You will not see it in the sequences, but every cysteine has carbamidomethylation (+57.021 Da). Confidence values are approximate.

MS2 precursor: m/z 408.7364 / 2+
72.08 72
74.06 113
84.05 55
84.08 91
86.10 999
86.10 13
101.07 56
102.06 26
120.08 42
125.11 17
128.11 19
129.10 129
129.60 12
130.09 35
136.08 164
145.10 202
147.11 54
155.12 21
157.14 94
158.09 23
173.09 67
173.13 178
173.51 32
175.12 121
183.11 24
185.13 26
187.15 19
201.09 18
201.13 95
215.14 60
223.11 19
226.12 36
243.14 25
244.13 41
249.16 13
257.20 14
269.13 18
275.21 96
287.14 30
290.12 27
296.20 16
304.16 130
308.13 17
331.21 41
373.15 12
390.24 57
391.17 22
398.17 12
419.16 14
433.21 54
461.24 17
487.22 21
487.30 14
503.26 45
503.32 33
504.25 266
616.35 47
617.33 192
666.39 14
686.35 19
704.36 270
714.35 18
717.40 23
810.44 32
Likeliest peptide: VTIGDGVR, 0.85
PTMs: none
Precursor error: +9.9 ppm
Matched intensity: 39%
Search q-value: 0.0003
Taxon: Saccharomyces cerevisiae
Neutral mass: 815.458 Da
Specificity: one end was not made by the enzyme
Order not shown by the fragments: G4-D5, G6-V7
Fragment matches: immonium V at 72.08; immonium T at 74.06; immonium L/I at 86.10; y1-NH3 at 158.09; a2 at 173.13; y1 at 175.12; b2-H2O at 183.11; b2 at 201.13; b3-H2O at 296.20; y3 at 331.21; y5 at 503.26; y6 at 616.35; y7 at 717.40

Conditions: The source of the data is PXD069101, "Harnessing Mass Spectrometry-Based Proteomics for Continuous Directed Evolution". The sample was taken from Saccharomyces cerevisiae. Conditions of this sample: method: nano C18 LC, Orbitrap Fusion DDA, label-free. Digestion of the proteins employed trypsin. Peptide fragmentation: HCD.